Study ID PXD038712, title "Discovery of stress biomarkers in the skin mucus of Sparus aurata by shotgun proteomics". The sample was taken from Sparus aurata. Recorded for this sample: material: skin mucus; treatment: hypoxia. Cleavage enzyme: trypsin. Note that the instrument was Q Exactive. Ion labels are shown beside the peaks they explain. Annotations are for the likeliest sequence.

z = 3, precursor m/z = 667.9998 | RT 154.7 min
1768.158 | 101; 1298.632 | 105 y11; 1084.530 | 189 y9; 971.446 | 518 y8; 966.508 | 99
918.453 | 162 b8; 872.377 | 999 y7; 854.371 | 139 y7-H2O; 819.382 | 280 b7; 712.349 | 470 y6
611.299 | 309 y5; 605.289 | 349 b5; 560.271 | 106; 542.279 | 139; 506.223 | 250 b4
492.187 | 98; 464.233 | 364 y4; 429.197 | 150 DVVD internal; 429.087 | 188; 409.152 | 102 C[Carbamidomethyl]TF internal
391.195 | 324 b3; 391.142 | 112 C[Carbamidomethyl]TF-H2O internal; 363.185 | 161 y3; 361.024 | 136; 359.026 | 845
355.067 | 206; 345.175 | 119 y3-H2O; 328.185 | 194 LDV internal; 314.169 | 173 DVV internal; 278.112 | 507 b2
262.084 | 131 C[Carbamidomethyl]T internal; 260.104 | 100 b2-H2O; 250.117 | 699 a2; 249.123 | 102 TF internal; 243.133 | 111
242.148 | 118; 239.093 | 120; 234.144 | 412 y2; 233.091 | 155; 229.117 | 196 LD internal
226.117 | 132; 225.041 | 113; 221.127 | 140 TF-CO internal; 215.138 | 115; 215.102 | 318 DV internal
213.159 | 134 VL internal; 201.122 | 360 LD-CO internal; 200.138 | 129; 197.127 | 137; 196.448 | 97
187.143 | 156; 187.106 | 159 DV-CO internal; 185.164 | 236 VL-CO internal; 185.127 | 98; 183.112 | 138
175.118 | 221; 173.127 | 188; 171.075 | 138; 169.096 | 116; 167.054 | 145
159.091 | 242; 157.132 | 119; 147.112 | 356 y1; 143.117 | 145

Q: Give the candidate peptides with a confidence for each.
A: {"NYLDVVDVLVC[Carbamidomethyl]TFTESK": "almost certain, 99%"}

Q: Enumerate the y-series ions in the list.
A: y1, y2, y3, y4, y5, y6, y7, y8, y9 and y11.

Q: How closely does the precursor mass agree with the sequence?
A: Since the calculated m/z is 667.9994, the error works out to +0.5 ppm.

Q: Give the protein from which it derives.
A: Pyrin domain-containing protein (A0A671VE10), residues 47 to 63.